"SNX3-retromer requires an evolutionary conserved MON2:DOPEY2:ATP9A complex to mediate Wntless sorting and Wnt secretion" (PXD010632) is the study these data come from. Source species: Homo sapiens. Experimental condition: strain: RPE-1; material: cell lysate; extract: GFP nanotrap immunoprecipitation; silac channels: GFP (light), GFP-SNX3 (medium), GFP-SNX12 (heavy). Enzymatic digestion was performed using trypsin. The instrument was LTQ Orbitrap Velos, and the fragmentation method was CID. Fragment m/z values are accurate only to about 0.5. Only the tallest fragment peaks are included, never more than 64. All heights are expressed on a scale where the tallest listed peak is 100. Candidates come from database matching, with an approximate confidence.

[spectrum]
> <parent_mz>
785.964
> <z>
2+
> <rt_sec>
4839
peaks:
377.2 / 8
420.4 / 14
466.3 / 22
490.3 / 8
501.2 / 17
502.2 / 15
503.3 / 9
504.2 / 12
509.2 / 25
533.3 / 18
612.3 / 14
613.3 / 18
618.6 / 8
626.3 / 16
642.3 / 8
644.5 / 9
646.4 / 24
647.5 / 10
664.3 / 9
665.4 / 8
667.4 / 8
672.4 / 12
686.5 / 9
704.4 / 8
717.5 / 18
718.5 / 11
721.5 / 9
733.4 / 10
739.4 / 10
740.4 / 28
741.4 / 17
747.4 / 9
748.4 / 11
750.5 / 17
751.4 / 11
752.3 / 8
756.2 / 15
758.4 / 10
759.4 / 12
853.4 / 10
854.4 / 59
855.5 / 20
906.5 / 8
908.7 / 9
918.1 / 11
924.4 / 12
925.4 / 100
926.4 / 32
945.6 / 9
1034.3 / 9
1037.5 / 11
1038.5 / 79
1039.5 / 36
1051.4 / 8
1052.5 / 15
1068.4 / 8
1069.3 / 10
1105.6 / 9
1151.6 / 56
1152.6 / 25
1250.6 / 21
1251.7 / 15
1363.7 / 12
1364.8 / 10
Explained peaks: {"466.3": "y4", "626.3": "y5 +C[+57.0215]", "740.4": "y6 +N", "854.4": "y7 +N", "925.4": "y8 +A", "1038.5": "y9 +L", "1151.6": "y10 +I", "1250.6": "y11 +V", "1363.7": "y12 +L", "750.5": "y13++ +K[+8.0142]", "420.4": "b4", "533.3": "b5 +I", "646.4": "b6 +L", "717.5": "b7 +A", "945.6": "b9 +NN", "1105.6": "b10 +C[+57.0215]", "647.5": "b6 isotope", "718.5": "b7 isotope", "741.4": "y6 isotope", "855.5": "y7 isotope", "926.4": "y8 isotope", "1039.5": "y9 isotope", "1152.6": "y10 isotope", "1251.7": "y11 isotope", "1364.8": "y12 isotope"}
Leading candidate: AK[+8.0142]LVILANNC[+57.0215]PALR[+10.0083]
Posterior probability: 0.99
Could also be: nothing close
Backbone bonds with an ion: 10 of 13 | Taxon: Homo sapiens | Observed mass: 1569.913 Da